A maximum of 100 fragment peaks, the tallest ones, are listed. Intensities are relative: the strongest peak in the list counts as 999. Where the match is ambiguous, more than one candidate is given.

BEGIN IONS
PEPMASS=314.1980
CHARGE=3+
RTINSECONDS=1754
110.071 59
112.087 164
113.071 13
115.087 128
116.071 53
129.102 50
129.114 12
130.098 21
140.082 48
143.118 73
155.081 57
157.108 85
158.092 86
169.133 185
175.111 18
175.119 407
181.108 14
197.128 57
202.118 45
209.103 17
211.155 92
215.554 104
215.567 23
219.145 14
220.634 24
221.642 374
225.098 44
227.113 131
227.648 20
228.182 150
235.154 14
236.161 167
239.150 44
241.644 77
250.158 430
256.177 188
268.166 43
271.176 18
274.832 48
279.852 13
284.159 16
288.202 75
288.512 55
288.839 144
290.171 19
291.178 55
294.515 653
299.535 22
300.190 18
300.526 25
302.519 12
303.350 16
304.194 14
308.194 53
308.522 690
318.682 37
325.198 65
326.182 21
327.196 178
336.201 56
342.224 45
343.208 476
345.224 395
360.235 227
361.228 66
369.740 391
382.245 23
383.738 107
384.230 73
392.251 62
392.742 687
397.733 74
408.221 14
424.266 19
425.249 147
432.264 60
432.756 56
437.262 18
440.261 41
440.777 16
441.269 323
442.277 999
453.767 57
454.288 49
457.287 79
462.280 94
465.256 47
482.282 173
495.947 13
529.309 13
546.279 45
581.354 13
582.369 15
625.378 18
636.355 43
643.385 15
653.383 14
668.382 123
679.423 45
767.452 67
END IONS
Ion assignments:
mz,ion
112.09,imm R-NH3
129.11,a1
155.08,int PG
157.11,y1-H2O
158.09,y1-NH3
175.12,y1
221.64,y4 2+
228.18,a2
239.15,b2-NH3
241.64,b4-NH3 2+
250.16,b4 2+
256.18,b2
268.17,int PGL
271.18,y2-NH3
288.20,y2
290.17,b5-NH3 2+
291.18,y5-NH3 2+
308.19,precursor-H2O 3+
308.52,precursor-NH3 3+
318.68,b6-NH3 2+
325.20,b3-H2O
326.18,b3-NH3
327.20,b6 2+
343.21,b3
345.22,y3
383.74,b7 2+
384.23,y7-NH3 2+
392.74,y7 2+
424.27,y4-H2O
425.25,y4-NH3
440.26,int VSRP
442.28,y4
482.28,b4-NH3
581.35,y5-NH3
636.36,b6-NH3
653.38,b6
668.38,y6-NH3
767.45,y7-NH3
Possible peptides:
- RVSRPGLR	high, 99%
Elemental formula: C39H73N17O10; Theoretical neutral mass: 939.5726 Da; Precursor error: -0.5 ppm; Bonds covered: 7 of 7; Stretches of unproven order: none

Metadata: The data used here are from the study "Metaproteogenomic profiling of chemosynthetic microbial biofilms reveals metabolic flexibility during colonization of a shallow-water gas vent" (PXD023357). Recorded for this sample: organism: microbial mat metagenome (Epsilon- and Gammaproteobacteria); material: filamentous microbial biofilm; setting: shallow-water marine gas vent, about 3 m depth; extract: total protein, Laemmli buffer and urea, in-gel trypsin digest; method: label-free nanoLC-MS/MS, C18, Q Exactive HF, data-dependent acquisition. enzyme=trypsin.